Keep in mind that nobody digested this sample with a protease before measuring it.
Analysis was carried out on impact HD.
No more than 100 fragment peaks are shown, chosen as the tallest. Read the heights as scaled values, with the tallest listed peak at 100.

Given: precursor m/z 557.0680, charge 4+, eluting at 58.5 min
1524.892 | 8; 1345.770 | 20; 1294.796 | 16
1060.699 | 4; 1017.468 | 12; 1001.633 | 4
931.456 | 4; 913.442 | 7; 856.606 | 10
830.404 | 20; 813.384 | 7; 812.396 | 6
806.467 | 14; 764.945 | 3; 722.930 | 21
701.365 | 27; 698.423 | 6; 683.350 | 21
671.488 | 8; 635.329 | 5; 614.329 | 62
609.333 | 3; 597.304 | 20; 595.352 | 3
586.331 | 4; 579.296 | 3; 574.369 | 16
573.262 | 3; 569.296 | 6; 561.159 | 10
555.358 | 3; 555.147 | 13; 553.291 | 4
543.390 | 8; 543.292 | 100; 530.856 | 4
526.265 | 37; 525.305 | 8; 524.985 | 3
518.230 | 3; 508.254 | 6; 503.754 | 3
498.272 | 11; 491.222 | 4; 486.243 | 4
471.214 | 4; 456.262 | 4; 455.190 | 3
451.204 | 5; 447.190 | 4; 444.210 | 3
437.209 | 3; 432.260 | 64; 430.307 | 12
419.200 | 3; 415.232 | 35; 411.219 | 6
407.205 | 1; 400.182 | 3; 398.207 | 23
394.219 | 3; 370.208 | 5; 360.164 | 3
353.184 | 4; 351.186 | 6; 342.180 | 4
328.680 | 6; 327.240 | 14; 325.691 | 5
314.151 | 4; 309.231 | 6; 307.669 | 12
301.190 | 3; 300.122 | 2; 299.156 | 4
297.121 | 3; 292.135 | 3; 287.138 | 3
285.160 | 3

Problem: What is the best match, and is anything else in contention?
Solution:
  KTANQASETFSGFGKKIGLLK (confident)

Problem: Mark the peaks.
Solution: 287.138 (internal TAN); 299.156 (b6-NH3^2); 301.190 (b3); 307.669 (b6^2); 314.151 (internal ANQ); 342.180 (b7-H2O^2); 351.186 (b7^2); 398.207 (b4-NH3); 415.232 (b4); 430.307 (y4); 526.265 (b5-NH3); 530.856 (y10^2); 543.292 (b5); 543.390 (y5); 574.369 (y11^2); 597.304 (b6-NH3); 614.329 (b6); 671.488 (y6); 683.350 (b7-H2O); 698.423 (y13^2); 701.365 (b7); 806.467 (y15^2); 812.396 (b8-H2O); 813.384 (b8-NH3); 830.404 (b8); 856.606 (y8); 913.442 (b9-H2O); 931.456 (b9); 1060.699 (y10); 1294.796 (y12); 1524.892 (y14)